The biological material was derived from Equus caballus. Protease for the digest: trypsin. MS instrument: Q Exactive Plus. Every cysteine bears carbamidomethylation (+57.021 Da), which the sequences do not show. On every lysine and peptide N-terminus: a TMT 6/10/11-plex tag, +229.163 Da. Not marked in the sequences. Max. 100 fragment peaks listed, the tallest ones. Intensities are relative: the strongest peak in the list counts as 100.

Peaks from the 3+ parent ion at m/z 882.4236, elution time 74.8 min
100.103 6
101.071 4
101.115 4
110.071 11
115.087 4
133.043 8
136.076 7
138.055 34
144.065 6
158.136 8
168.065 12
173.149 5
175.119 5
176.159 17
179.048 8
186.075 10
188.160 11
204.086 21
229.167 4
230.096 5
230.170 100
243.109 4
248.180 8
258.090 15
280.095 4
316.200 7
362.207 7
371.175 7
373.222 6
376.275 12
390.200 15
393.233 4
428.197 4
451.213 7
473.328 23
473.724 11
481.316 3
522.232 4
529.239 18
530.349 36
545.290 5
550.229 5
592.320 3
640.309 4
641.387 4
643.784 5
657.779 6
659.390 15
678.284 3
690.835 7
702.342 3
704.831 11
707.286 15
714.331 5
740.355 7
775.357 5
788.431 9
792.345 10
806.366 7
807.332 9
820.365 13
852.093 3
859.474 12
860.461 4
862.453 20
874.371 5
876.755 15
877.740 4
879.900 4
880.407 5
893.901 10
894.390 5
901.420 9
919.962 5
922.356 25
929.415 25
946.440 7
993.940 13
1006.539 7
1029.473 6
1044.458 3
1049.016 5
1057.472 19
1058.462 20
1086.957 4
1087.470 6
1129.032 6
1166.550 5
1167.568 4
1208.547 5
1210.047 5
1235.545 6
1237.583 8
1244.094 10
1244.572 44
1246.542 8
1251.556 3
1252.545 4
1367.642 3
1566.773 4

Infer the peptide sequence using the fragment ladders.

Neutral mass 2644.249 Da (precursor m/z 882.4236, 3+).

We read the y series from the C-terminus, starting from water plus a proton (19.018):
y1 376.275: +357.257 = K(+229.16)
y2 473.328: +97.053 = P
y3 530.349: +57.021 = G
y4 659.390: +129.041 = E
y5 788.431: +129.041 = E
y6 859.474: +71.043 = A
y7 1006.539: +147.065 = F
Remaining mass between the last y ion and MH+: 1638.72 = residues left unassigned

We read the b series from the N-terminus, starting from a proton (1.007):
b1 390.200: +389.193 = C(+57.02) with the terminal +229.16
b2 550.229: +160.029 = C(+57.02)
b? 678.284: +128.055 = maybe Q, or A + G; order not shown
b? 807.332: +129.048 = E
b? 922.356: +115.024 = D

Joining the ladders at b 922.356 and y 1006.539: 717.37 = residues left unassigned

So far the sequence reads CC[128.055]ED[717.37]FAEEGPK, with masses in place of the unread parts.

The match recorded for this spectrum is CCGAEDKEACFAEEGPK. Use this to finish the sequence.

Gap 128.055 -> GA (128.059)
Gap 717.37 -> K(tmt)EAC(cam) (717.368)
The whole peptide comes to 2644.254 Da, against 2644.249 measured.

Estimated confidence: very high
What each peak is:
133.04	imm C(cam)
230.17	whole tag
362.21	a1
376.28	y1
390.20	b1
473.33	y2
522.23	a2
530.35	y3
550.23	b2
640.31	b7²⁺
641.39	y4-H2O
659.39	y4
678.28	b4
704.83	b8²⁺
740.36	b9²⁺
788.43	y5
807.33	b5
820.37	b10²⁺
859.47	y6
862.45	y11²⁺
876.76	precursor-NH3³⁺
893.90	b11²⁺
919.96	y12²⁺
922.36	b6
929.42	b12²⁺
993.94	b13²⁺
1006.54	y7
1058.46	b14²⁺
1086.96	b15²⁺